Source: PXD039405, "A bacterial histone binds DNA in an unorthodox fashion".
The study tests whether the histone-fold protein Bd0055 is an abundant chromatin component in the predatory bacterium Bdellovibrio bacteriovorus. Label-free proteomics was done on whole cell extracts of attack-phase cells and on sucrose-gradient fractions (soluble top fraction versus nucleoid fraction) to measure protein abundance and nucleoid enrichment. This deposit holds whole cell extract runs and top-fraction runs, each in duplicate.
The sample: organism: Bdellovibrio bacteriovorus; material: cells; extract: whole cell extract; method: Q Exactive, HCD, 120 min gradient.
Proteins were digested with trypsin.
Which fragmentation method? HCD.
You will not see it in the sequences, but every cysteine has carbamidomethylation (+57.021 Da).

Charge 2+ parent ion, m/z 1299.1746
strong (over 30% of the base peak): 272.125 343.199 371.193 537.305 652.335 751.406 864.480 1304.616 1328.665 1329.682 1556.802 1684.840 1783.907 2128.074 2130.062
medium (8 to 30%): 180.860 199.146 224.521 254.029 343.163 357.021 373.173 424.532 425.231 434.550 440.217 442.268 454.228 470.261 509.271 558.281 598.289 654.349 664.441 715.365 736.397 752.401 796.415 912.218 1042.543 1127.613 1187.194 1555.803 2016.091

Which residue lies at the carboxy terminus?
That is lysine (K).

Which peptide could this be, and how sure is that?
- VGDVVTGSVVEVQSDYVLVDINYK (99%)

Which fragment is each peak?
mz,ion
537.31,y4
652.34,y5
751.41,y6
864.48,y7
1328.67,y11
1555.80,y13
1684.84,y14
1783.91,y15
2128.07,y19
272.13,b3
371.19,b4
470.26,b5
715.37,b8
1042.54,b11
796.42,b9-H2O
343.20,a4
442.27,a5
199.15,int VV
343.16,int DIN
1556.80,y13 13C

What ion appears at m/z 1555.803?
For m/z 1555.803, the assignment is y13: the last 13 residues (VQSDYVLVDINYK), charge 1+.